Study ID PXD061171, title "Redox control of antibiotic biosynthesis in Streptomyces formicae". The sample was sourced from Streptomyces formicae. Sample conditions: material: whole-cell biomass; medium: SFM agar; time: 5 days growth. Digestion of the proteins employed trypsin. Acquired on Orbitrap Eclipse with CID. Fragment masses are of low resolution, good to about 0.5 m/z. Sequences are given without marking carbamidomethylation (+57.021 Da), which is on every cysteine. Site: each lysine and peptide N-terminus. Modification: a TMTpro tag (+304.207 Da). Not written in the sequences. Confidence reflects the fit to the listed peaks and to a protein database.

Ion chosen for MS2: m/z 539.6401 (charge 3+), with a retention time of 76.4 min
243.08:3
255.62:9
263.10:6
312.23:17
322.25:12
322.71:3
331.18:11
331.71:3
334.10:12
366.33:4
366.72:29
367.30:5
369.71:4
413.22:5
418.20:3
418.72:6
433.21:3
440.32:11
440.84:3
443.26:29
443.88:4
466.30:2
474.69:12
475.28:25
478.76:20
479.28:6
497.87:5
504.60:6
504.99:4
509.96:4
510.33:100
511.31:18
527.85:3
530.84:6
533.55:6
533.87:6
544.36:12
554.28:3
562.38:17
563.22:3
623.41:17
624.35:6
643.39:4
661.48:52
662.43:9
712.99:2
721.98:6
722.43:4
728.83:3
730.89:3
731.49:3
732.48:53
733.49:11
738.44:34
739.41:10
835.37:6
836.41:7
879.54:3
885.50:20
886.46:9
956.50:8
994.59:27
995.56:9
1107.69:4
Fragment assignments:
255.62: y_4^2
312.23: y_2
369.71: y_6^2
413.22: y_3
440.32: b_6^2
443.26: y_7^2
475.28: b_2
478.76: y_8^2
497.87: b_7^2
510.33: y_4
511.31: y_4+i
544.36: b_3-18
562.38: b_3
563.22: b_3+i
623.41: y_5
624.35: y_5+i
661.48: b_4
662.43: b_4+i
721.98: b_11^2
732.48: b_5
733.49: b_5+i
738.44: y_6
739.41: y_6+i
879.54: b_6
885.50: y_7
886.46: y_7+i
956.50: y_8
994.59: b_7
995.56: b_7+i
1107.69: b_8
Putative IDs: {"GLSVAFDLPTHR": "firm"}
Mods: only the fixed ones; Mass error: -1.4 ppm; Backbone bonds with an ion: 10 of 11; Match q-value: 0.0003; Observed mass: 1615.898 Da